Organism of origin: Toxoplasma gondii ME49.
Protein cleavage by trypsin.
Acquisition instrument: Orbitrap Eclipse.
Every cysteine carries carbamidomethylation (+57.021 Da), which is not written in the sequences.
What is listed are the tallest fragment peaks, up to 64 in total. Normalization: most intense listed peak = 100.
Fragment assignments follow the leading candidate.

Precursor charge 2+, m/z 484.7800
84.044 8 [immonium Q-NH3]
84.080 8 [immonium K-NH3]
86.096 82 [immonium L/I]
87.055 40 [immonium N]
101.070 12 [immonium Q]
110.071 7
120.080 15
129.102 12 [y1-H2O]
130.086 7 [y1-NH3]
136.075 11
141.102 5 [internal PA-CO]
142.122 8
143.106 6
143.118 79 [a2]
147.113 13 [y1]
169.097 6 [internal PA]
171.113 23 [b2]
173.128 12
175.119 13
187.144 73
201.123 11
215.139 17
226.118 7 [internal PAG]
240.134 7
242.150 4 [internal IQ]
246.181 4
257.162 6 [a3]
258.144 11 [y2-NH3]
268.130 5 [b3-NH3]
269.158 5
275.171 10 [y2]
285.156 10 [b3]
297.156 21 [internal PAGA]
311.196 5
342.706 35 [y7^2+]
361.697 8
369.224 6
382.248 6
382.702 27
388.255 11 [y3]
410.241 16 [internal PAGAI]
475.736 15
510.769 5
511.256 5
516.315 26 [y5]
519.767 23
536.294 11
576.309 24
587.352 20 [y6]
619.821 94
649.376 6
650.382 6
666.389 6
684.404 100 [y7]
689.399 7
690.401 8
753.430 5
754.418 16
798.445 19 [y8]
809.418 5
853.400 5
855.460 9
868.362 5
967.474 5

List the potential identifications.
1. GLNPAGAIQK - near certain

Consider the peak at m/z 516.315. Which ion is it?
The peak at m/z 516.315 is y5: the last 5 residues (GAIQK), charge 1+.

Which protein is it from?
Succinate dehydrogenase [ubiquinone] iron-sulfur subunit, mitochondrial (TGME49_215280, A0A125YH79), residues 297 to 306.

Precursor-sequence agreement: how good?
By calculation the m/z is 484.7798, which means an error of +0.4 ppm.

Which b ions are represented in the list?
b2 and b3.